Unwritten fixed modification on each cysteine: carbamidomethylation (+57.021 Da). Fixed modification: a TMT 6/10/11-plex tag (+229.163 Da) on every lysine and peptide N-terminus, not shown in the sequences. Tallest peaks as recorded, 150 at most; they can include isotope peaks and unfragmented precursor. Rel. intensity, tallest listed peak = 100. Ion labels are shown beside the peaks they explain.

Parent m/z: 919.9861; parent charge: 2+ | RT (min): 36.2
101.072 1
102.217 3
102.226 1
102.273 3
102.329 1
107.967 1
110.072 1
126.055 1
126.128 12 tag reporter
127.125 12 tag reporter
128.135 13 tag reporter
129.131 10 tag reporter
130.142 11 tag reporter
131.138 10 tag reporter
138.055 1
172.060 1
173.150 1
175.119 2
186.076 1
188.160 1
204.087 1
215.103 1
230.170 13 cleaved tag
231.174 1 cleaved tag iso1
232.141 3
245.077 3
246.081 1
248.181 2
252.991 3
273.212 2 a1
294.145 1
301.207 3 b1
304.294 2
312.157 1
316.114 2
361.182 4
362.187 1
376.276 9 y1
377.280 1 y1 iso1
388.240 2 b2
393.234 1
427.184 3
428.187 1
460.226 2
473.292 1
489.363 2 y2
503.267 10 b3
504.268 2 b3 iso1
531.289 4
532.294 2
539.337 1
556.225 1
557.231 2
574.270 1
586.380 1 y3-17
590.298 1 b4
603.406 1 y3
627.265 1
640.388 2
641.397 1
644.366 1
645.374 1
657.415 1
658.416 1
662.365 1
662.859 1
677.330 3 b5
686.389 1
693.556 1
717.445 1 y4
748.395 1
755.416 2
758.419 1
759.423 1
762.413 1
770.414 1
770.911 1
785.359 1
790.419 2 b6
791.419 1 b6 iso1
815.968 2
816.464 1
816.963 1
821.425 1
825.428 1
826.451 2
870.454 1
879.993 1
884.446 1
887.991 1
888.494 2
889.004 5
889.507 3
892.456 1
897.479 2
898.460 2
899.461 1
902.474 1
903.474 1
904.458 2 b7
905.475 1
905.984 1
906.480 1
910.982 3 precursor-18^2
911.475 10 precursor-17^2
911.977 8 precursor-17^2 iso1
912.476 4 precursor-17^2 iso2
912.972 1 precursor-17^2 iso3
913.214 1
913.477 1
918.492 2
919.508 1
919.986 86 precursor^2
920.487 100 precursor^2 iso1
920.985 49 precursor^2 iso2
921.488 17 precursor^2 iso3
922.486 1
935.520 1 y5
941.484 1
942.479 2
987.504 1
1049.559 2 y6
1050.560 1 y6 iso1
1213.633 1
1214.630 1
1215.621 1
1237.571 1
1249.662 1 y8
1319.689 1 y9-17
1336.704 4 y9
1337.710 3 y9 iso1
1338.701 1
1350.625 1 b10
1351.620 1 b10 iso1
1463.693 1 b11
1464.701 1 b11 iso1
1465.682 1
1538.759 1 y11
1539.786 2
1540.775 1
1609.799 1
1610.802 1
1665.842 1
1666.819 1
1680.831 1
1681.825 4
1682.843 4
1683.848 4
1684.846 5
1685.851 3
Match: ASDSSINW[Dioxidation]NNLK (prob. 0.90)
Modified residues: dioxidation on W8
Bonds covered: 11 of 11
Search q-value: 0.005
Measured neutral mass: 1837.958 Da

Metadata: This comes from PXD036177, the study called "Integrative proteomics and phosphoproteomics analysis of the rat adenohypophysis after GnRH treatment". In terms of species, the sample is from Rattus norvegicus. Experimental condition: material: adenohypophysis; multiplexed conditions: negative control and GnRH (gonadorelin) treated. Digestion protease: trypsin. Fragmentation by HCD; spectra measured on Q Exactive HF.